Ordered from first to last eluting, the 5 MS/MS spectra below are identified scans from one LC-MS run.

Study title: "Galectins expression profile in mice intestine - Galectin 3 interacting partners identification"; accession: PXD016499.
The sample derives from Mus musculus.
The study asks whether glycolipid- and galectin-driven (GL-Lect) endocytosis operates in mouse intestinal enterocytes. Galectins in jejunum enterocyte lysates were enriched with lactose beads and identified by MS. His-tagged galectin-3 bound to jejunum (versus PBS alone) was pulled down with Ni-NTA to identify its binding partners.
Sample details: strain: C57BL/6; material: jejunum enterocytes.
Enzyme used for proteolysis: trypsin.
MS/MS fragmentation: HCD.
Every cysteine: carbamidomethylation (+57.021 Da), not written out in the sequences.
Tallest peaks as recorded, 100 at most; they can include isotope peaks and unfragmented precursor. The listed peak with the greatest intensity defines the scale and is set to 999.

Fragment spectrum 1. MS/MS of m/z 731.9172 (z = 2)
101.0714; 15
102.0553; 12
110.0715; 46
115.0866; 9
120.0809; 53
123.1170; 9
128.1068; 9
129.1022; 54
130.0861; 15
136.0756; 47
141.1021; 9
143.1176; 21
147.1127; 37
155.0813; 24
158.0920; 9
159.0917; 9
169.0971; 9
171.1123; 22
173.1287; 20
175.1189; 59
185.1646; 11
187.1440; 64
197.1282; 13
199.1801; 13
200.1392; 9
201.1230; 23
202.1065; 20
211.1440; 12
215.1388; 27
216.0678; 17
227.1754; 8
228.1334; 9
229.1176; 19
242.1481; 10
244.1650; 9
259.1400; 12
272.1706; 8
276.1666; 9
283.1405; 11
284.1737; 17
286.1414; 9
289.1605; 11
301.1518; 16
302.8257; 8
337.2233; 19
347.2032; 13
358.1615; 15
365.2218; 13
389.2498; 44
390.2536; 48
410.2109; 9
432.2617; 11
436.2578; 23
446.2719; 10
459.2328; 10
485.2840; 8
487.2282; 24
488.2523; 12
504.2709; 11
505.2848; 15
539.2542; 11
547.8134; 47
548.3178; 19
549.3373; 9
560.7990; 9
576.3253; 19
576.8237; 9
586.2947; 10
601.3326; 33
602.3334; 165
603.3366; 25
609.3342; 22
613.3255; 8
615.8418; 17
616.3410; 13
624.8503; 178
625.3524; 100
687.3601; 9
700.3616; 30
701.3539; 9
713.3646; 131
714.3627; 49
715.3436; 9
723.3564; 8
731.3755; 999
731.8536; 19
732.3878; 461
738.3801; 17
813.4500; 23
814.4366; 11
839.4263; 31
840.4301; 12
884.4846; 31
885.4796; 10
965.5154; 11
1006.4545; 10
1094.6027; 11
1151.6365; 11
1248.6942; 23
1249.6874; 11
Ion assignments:
y1 +K: 147.1127
y2 +H: 284.1737
y5 +SLE: 613.3255
y6 +S: 700.3616
y7 +L: 813.4500
y8 +A: 884.4846
y10(2+) +PL: 547.8134
y11 +G: 1151.6365
y11(2+): 576.3253
y12 +P: 1248.6942
y12(2+): 624.8503
b2 +TL: 215.1388
y1-H2O: 129.1022
y1-NH3: 130.0861
y12-H2O(2+): 615.8418
b2-H2O: 197.1282
a2: 187.1440
internal-PGPLA: 436.2578
internal-PGPLAL: 549.3373
immonium E: 102.0553
immonium H: 110.0715
y10(2+)+i: 548.3178
y11(2+)+i: 576.8237
y12-H2O(2+)+i: 616.3410
y12(2+)+i: 625.3524
y12+i: 1249.6874
Proposed sequence: TLPGPLALSSLEHK, 0.99

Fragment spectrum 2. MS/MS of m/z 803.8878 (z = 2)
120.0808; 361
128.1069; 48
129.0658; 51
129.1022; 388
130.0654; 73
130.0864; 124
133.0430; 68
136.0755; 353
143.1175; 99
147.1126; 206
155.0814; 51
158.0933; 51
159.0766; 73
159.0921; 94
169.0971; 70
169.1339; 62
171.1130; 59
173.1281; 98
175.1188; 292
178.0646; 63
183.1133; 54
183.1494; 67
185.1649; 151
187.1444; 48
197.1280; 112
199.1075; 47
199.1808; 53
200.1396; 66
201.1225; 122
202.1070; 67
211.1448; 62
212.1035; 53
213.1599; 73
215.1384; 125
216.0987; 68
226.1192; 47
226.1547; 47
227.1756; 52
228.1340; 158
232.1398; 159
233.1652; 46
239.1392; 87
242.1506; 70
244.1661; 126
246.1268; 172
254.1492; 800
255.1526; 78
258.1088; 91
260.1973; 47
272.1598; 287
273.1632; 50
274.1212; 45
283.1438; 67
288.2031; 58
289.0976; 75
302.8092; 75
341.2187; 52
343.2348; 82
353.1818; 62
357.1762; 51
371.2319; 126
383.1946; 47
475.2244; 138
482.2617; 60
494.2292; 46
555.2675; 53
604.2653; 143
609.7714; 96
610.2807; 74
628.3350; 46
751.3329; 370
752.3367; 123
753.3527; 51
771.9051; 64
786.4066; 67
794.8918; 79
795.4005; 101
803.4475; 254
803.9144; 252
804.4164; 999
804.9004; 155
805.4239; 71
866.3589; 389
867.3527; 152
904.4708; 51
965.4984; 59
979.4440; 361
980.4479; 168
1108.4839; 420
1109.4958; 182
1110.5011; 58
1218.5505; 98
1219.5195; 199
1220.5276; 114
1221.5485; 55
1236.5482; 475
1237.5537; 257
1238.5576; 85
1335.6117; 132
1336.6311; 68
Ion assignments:
y1 +R: 175.1188
y2 +G: 232.1398
y4 +NE: 475.2244
y5 +E: 604.2653
y6 +F: 751.3329
y7 +D: 866.3589
y8 +L: 979.4440
y9 +E: 1108.4839
y10 +Q: 1236.5482
y11 +V: 1335.6117
b2 +GT: 159.0766
b3 +L: 272.1598
b4 +V: 371.2319
b6 +QE: 628.3350
y1-NH3: 158.0933
y10-H2O: 1218.5505
y10-NH3: 1219.5195
y10-H2O(2+): 609.7714
b3-H2O: 254.1492
b5-NH3: 482.2617
a3: 244.1661
a4: 343.2348
precursor-H2O(2+): 794.8918
internal-LV-CO: 185.1649
internal-TL-CO: 187.1444
internal-TL-H2O: 197.1280
internal-VQ-CO: 200.1396
internal-LV: 213.1599
internal-TL: 215.1384
internal-VQ: 228.1340
internal-QE: 258.1088
internal-LVQ: 341.2187
internal-VQE: 357.1762
immonium F: 120.0808
b3-H2O+i: 255.1526
b3+i: 273.1632
y6+i: 752.3367
precursor-H2O(2+)+i: 795.4005
y8+i: 980.4479
y9+i: 1109.4958
y9+2i: 1110.5011
y10-NH3+i: 1220.5276
y10+i: 1237.5537
y10+2i: 1238.5576
Proposed sequence: GTLVQELDFENEGR, 0.99

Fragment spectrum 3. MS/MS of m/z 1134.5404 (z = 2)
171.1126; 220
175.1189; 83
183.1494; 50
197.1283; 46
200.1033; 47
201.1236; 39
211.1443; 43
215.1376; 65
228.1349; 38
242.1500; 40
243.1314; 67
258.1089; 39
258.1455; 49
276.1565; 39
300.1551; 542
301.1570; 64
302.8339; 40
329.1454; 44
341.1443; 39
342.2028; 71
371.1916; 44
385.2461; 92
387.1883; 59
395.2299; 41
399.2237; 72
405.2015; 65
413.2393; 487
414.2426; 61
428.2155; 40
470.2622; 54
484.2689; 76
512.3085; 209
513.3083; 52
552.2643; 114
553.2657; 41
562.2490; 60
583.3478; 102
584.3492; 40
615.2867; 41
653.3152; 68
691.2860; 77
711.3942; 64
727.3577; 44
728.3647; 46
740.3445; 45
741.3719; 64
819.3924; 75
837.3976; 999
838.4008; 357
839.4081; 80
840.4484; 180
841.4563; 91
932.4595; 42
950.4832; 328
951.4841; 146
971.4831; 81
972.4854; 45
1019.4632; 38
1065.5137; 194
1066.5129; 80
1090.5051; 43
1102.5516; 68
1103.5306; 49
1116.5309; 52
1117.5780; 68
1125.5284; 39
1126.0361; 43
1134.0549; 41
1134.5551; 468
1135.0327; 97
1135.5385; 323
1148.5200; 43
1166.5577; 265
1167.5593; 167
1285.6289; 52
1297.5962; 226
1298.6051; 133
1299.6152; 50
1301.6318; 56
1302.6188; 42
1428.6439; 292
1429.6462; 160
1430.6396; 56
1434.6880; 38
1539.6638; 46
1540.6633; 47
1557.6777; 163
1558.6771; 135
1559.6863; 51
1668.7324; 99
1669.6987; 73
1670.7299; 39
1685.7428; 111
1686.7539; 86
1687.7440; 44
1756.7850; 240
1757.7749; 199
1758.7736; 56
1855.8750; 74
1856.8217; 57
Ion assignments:
y2 +EK: 276.1565
y3 +E: 405.2015
y4 +F: 552.2643
y5 +T: 653.3152
y6 +S: 740.3445
y7 +P: 837.3976
y8 +L: 950.4832
y9 +D: 1065.5137
y10 +T: 1166.5577
y11 +M: 1297.5962
y12 +M: 1428.6439
y13 +E: 1557.6777
y14 +Q: 1685.7428
y15 +A: 1756.7850
b2 +AV: 171.1126
b3 +E: 300.1551
b4 +I: 413.2393
b5 +V: 512.3085
b6 +A: 583.3478
b7 +Q: 711.3942
b8 +E: 840.4484
b9 +M: 971.4831
y2-H2O: 258.1455
y3-H2O: 387.1883
y7-H2O: 819.3924
y8-H2O: 932.4595
y13-H2O: 1539.6638
y13-NH3: 1540.6633
y14-NH3: 1668.7324
y19-NH3(2+): 1090.5051
b4-H2O: 395.2299
a4: 385.2461
precursor-H2O(2+): 1125.5284
internal-LP-CO: 183.1494
internal-AQ: 200.1033
internal-LP: 211.1443
internal-QE: 258.1089
internal-AQE: 329.1454
internal-VEI: 342.2028
internal-LPST: 399.2237
internal-VAQE: 428.2155
internal-PSTFE: 562.2490
b3+i: 301.1570
b4+i: 414.2426
b5+i: 513.3083
y4+i: 553.2657
b6+i: 584.3492
y7+i: 838.4008
y7+2i: 839.4081
b8+i: 841.4563
y8+i: 951.4841
b9+i: 972.4854
y9+i: 1066.5129
precursor-H2O(2+)+i: 1126.0361
y10+i: 1167.5593
y11+i: 1298.6051
y11+2i: 1299.6152
y12+i: 1429.6462
y12+2i: 1430.6396
y13+i: 1558.6771
y13+2i: 1559.6863
y14+i: 1686.7539
y14+2i: 1687.7440
y15+i: 1757.7749
y15+2i: 1758.7736
Proposed sequence: AVEIVAQEMMTDLPSTFEEK, 0.99

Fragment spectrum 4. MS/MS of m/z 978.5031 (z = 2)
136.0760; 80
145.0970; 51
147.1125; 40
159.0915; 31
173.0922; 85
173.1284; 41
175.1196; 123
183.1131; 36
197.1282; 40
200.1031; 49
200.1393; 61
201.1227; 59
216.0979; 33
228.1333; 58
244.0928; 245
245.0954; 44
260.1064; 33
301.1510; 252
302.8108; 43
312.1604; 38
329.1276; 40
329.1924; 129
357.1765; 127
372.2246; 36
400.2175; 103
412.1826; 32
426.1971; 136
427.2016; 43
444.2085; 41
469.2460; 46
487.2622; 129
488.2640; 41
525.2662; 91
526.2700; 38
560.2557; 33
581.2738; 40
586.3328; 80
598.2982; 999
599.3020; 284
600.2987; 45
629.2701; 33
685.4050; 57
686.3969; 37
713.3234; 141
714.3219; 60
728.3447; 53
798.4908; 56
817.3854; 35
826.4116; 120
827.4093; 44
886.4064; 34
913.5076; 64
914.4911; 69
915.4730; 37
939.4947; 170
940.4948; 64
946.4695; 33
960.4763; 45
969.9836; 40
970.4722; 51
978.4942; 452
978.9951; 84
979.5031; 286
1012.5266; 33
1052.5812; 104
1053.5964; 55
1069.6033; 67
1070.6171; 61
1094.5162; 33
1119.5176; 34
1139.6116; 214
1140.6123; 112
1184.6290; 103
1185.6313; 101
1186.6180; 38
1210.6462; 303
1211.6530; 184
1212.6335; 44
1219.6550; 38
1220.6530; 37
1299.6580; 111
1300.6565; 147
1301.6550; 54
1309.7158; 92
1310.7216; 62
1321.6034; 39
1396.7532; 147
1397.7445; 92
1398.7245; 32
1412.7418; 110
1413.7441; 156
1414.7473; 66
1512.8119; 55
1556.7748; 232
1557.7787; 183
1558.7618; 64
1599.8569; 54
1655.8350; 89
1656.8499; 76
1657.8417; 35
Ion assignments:
y1 +R: 175.1196
y4 +PYY: 598.2982
y5 +D: 713.3234
y6 +L: 826.4116
y7 +L: 939.4947
y8 +L: 1052.5812
y9 +S: 1139.6116
y10 +A: 1210.6462
y11 +V: 1309.7158
y12 +S: 1396.7532
y13 +C: 1556.7748
y14 +V: 1655.8350
b2 +TA: 173.0922
b3 +Q: 301.1510
b4 +V: 400.2175
b5 +C: 560.2557
b8 +SVA: 817.3854
y4-NH3: 581.2738
b6-H2O: 629.2701
b7-H2O: 728.3447
b9-H2O: 886.4064
a2: 145.0970
a4: 372.2246
precursor-NH3(2+): 969.9836
precursor(2+): 978.4942
internal-SL-CO: 173.1284
internal-SL-H2O: 183.1131
internal-AQ: 200.1031
internal-QV-CO: 200.1393
internal-SL: 201.1227
internal-QV: 228.1333
internal-VC: 260.1064
immonium Y: 136.0760
y4+i: 599.3020
y5+i: 714.3219
y6+i: 827.4093
y7+i: 940.4948
precursor(2+)+i: 978.9951
y9+i: 1140.6123
y10+i: 1211.6530
y11+i: 1310.7216
y12+i: 1397.7445
y13+i: 1557.7787
y14+i: 1656.8499
y14+2i: 1657.8417
Proposed sequence: TAQVCSVASLLLDPYYR, 0.99

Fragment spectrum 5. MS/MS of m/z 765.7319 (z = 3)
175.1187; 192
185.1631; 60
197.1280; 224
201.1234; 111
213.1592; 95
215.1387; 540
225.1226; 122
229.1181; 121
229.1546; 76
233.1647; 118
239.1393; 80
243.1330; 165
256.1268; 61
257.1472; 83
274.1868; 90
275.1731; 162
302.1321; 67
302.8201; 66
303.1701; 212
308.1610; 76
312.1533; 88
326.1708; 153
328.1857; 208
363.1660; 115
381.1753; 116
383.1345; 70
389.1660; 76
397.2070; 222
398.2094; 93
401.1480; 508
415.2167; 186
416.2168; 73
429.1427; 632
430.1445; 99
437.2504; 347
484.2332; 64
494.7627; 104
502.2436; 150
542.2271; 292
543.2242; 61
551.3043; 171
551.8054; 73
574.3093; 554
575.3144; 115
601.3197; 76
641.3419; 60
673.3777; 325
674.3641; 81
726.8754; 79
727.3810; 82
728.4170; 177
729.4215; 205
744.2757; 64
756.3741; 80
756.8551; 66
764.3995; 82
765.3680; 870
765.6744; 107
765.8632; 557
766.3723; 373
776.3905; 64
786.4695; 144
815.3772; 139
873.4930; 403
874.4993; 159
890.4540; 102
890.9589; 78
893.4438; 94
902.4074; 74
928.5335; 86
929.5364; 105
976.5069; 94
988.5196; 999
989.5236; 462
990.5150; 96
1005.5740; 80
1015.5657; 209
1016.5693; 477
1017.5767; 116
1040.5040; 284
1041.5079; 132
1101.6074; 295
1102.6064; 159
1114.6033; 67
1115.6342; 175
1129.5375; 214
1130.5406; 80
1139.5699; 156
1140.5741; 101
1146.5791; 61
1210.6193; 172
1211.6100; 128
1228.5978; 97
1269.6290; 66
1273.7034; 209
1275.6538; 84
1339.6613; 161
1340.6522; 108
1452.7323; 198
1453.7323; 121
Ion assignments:
y7: 893.4438
y8 +F: 1040.5040
y9 +V: 1139.5699
y10 +A: 1210.6193
y11 +E: 1339.6613
y12 +I: 1452.7323
y12(2+): 726.8754
y15(2+) +DLV: 890.4540
b2 +EL: 243.1330
y8-CH4SO: 976.5069
y11-CH4SO: 1275.6538
b2-H2O: 225.1226
b3-H2O: 312.1533
a2: 215.1387
y12(2+)+i: 727.3810
y15(2+)+i: 890.9589
y8+i: 1041.5079
y9+i: 1140.5741
y12+i: 1453.7323
Proposed sequence: ELSSVDLVIEAVFEDM[Oxidation]NLKK, 0.90